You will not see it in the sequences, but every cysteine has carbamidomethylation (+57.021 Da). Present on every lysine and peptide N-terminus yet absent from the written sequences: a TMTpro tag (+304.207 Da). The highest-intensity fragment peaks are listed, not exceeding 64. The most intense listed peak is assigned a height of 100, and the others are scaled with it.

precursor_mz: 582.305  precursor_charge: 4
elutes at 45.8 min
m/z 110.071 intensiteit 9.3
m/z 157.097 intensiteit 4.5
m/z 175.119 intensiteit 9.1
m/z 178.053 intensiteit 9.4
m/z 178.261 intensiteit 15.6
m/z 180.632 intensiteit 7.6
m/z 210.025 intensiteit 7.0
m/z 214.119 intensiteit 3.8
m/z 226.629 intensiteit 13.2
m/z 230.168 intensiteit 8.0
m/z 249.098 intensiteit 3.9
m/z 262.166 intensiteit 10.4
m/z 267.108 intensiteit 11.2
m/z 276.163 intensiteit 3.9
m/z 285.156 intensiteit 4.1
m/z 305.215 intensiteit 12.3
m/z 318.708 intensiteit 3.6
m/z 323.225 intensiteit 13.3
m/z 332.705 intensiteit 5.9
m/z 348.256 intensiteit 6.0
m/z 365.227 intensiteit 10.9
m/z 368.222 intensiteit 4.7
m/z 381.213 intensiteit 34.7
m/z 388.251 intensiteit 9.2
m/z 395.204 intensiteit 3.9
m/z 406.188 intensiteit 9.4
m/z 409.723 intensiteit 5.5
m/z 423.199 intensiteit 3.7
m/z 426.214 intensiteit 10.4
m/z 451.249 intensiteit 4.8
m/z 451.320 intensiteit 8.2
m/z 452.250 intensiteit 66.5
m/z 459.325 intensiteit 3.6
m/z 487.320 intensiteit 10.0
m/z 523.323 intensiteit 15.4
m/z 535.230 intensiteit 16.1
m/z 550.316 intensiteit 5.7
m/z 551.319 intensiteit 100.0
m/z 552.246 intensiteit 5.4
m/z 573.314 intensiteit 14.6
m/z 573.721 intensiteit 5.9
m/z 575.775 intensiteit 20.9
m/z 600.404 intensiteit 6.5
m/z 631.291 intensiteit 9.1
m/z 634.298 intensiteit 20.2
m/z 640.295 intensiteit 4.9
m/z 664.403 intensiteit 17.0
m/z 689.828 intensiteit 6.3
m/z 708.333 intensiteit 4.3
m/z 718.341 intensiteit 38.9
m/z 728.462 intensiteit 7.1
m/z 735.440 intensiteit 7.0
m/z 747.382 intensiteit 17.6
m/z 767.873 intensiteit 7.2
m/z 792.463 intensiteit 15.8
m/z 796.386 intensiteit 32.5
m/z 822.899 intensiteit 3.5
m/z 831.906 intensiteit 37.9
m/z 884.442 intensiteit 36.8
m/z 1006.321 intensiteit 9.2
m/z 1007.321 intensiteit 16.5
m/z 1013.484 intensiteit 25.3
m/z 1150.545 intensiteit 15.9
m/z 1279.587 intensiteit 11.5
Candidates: {"M[Oxidation]VLAGVGVEHEHLVECAR": "99%"}
PTMs: oxidation on M1; Formula: C93[13C]7H165N27[15N]2O30S2; Theoretical neutral mass: 2325.1894 Da; Species: Mus musculus; Order not shown by the fragments: C16-A17
Fragment annotation:
110.071: H immonium
157.097: internal-GV
175.119: y1
214.119: internal-GVG
249.098: internal-EH-H2O
267.108: internal-EH
285.156: internal-AGVG
305.215: cleaved tag
406.188: y3
423.199: internal-GVEH
452.250: b1
487.320: b2-CH4SO
523.323: a2
535.230: y4
551.319: b2
575.775: y9^2+
600.404: b3-CH4SO
631.291: y10-H2O^2+
634.298: y5
640.295: y10^2+
664.403: b3
689.828: y11^2+
718.341: y12^2+
728.462: b5-CH4SO
735.440: b4
747.382: y6
767.873: y13^2+
792.463: b5
796.386: y14^2+
822.899: y15-H2O^2+
831.906: y15^2+
884.442: y7
1013.484: y8
1150.545: y9
1279.587: y10

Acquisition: Sample: Mus musculus. Experimental condition: material: heart. Cleavage enzyme: trypsin. MS2 spectra: HCD, acquired on Orbitrap Fusion Lumos.